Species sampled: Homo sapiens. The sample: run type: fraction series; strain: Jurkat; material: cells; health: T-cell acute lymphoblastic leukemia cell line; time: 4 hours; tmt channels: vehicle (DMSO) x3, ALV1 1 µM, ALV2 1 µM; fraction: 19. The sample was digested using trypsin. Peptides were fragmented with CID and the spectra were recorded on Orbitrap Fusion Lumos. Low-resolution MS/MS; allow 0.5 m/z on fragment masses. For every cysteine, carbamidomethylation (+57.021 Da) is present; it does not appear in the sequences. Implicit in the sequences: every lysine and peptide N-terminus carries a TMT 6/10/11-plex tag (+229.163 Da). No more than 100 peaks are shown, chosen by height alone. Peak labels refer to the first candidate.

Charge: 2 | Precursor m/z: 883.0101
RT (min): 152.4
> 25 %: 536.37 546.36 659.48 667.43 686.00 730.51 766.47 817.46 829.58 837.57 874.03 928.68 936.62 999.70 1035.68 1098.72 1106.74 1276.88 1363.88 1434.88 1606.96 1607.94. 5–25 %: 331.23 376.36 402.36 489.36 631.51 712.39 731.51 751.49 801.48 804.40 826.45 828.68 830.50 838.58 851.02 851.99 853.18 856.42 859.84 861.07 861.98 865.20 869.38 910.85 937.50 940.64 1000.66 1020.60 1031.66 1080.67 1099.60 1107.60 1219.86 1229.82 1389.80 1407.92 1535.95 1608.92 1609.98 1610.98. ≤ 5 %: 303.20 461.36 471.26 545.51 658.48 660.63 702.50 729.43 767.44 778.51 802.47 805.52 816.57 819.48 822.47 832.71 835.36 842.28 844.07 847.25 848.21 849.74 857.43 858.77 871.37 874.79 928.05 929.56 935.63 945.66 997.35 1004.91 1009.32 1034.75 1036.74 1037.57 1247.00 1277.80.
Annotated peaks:
mz,ion
331.23,b1
376.36,y1
402.36,b2
461.36,a3
471.26,b3-H2O
489.36,b3
536.37,y2
546.36,b4
631.51,a5
659.48,b5
660.63,b5 M+1
667.43,y3
702.50,a6
730.51,b6
731.51,b6 M+1
766.47,y4
767.44,y4 M+1
819.48,y5-H2O
829.58,b7
830.50,b7 M+1
837.57,y5
838.58,y5 M+1
874.03,precursor-H2O++
928.68,b8
929.56,b8 M+1
936.62,y6
937.50,y6 M+1
999.70,b9
1000.66,b9 M+1
1035.68,y7
1036.74,y7 M+1
1080.67,b10-H2O
1098.72,b10
1099.60,b10 M+1
1106.74,y8
1107.60,y8 M+1
1219.86,y9
1229.82,b11
1276.88,y10
1277.80,y10 M+1
1363.88,y11
1389.80,b12
1434.88,y12
Assignment: TASGIAVVAVMCK
Posterior probability: 0.99
Runners-up: none
PTMs: only the fixed ones; Molecular formula: C71[13C]8H139N17[15N]2O21S2; Bond coverage: 12 of 12; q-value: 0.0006; Protein: Elongator complex protein 3 (ELP3, Q9H9T3); Precursor neutral mass: 1764.006 Da; Order not fixed by the main ion series: none